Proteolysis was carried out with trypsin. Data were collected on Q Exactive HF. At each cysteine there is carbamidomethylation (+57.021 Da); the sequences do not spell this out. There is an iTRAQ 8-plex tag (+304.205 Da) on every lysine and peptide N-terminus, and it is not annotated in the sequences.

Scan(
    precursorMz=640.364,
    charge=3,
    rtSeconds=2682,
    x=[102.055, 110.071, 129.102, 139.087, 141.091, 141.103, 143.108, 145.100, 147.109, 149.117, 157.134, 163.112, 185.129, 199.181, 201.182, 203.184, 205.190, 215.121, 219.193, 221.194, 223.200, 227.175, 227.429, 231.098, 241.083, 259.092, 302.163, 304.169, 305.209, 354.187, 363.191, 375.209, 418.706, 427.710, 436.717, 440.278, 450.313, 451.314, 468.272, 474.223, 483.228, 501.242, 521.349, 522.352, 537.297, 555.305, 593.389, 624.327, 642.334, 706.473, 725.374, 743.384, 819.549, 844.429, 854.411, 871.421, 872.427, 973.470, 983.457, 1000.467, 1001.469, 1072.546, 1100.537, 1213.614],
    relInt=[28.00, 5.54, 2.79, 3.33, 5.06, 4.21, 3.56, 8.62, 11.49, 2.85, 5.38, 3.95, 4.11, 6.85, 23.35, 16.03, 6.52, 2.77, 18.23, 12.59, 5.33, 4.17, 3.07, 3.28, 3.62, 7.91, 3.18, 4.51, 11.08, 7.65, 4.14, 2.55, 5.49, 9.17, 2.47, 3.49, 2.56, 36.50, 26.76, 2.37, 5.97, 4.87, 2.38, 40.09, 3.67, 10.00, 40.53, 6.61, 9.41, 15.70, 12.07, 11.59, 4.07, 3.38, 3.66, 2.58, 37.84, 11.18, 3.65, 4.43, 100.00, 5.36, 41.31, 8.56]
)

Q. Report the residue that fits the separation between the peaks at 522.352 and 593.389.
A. Observed 71.037, residue mass 71.037, matched to alanine (A).

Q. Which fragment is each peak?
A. y1 at 451.314, y2 at 522.352, y3 at 593.389, y4 at 706.473, y5 at 819.549, b1 at 468.272, b2 at 555.305, b3 at 642.334, b4 at 743.384, b5 at 872.427, b6 at 1001.469, b7 at 1100.537, b8 at 1213.614, b2-H2O at 537.297, b3-H2O at 624.327, b4-H2O at 725.374, b5-H2O at 854.411, b6-H2O at 983.457, a1 at 440.278, a5 at 844.429, a6 at 973.470, a7 at 1072.546, LA-CO internal at 157.134, LA internal at 185.129, LL-CO internal at 199.181, LL internal at 227.175, TE internal at 231.098, EE-H2O internal at 241.083, EE internal at 259.092, immonium E at 102.055, cleaved tag at 305.209

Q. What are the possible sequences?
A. YSSTEEVLLAAK (99%)